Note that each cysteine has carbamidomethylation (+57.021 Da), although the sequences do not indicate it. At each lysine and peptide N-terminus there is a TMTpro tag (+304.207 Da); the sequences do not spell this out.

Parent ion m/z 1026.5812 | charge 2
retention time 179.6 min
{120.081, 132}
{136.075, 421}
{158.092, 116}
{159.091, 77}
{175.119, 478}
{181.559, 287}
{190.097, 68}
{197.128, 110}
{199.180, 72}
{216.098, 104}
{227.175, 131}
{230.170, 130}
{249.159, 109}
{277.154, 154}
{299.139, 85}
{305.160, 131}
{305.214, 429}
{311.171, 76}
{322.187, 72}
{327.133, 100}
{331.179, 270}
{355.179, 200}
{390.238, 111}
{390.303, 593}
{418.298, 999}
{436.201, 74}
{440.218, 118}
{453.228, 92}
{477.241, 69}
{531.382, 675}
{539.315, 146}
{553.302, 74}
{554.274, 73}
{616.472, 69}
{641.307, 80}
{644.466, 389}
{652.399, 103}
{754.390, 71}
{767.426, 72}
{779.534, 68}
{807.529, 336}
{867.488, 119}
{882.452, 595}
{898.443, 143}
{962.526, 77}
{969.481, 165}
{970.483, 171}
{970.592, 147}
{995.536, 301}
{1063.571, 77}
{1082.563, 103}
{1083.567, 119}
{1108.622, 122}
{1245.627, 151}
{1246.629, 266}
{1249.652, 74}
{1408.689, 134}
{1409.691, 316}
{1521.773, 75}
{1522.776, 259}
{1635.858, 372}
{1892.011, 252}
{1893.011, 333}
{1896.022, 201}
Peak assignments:
  175.119 y1
  322.187 y2
  453.228 y3
  554.274 y4
  641.307 y5
  754.390 y6
  898.443 y8
  969.481 y9
  1082.563 y10
  1245.627 y11
  1408.689 y12
  1521.773 y13
  418.298 b1
  531.382 b2
  644.466 b3
  807.529 b4
  970.592 b5
  158.092 y1-17
  305.160 y2-17
  436.201 y3-17
  390.303 a1
  616.472 a3
  779.534 a4
  199.180 int LL-28
  216.098 int AGS
  227.175 int LL
  249.159 int LY-28
  277.154 int LY
  299.139 int YY-28
  327.133 int YY
  390.238 int LLY
  440.218 int LYY
  553.302 int LLYY
  120.081 imm(F)
  136.075 imm(Y)
  305.214 intact tag
  970.483 y9+i
  1083.567 y10+i
Peptide: ILLYYIAGSLSTMFR
Estimated probability: 0.99
Other candidates: none in contention
Mods: only the fixed ones | Error: +1.4 ppm | Source protein: Histone acetyltransferase type B catalytic subunit (HAT1, O14929) | Position in protein: 74-88 | Precursor neutral mass: 2051.148 Da | Order not fixed by the main ion series: G8-S9

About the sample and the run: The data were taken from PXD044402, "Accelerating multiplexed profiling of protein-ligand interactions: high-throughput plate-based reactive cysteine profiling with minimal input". The material is from Homo sapiens. The peptides result from digestion with trypsin. Run on Orbitrap Eclipse, fragmented with HCD.